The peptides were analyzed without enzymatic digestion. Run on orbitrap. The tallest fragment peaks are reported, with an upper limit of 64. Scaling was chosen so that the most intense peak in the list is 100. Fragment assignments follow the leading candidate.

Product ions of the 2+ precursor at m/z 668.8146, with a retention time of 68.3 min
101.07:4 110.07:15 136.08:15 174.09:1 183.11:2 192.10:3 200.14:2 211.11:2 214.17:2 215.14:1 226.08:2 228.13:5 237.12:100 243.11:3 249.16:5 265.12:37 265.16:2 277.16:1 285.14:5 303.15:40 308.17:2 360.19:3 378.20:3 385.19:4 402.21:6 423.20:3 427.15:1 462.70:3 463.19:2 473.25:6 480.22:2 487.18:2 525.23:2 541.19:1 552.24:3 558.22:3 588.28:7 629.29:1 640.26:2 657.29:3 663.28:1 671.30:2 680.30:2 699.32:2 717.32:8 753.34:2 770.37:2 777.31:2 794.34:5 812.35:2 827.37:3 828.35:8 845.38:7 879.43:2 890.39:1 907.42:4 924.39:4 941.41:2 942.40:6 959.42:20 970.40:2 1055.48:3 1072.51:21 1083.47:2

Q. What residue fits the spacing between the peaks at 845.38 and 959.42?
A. The distance between the peaks is 114.04, which fits the residue mass of asparagine (N), 114.04.

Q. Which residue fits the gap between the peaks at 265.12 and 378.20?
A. Here the gap is 113.08, a match for leucine or isoleucine (L/I) with its residue mass of 113.08.

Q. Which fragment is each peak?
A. y2 = 303.15, y3 = 402.21, y4 = 473.25, y5 = 588.28, y6 = 717.32, y7 = 845.38, y7++ = 423.20, y8 = 959.42, y8++ = 480.22, y9 = 1072.51, b2 = 265.12, b3 = 378.20, y2-H2O = 285.14, y6-H2O = 699.32, y7-H2O = 827.37, y7-NH3 = 828.35, y8-H2O = 941.41, y8-NH3 = 942.40, y9-NH3 = 1055.48, b3-H2O = 360.19, a2 = 237.12, LN-CO internal = 200.14, LN internal = 228.13, NQ internal = 243.11, YL-CO internal = 249.16, YL internal = 277.16, AVH internal = 308.17, NQED internal = 487.18, imm Q = 101.07, imm H = 110.07, imm Y = 136.08

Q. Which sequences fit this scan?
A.
* TYLNQEDAVHF | 99%

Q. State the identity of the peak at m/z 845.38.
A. At m/z 845.38: y7, corresponding to the last 7 residues (QEDAVHF), charge 1+.

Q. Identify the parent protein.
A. Oxygen-dependent coproporphyrinogen-III oxidase, mitochondrial (CPOX, P36551), residues 286 to 296.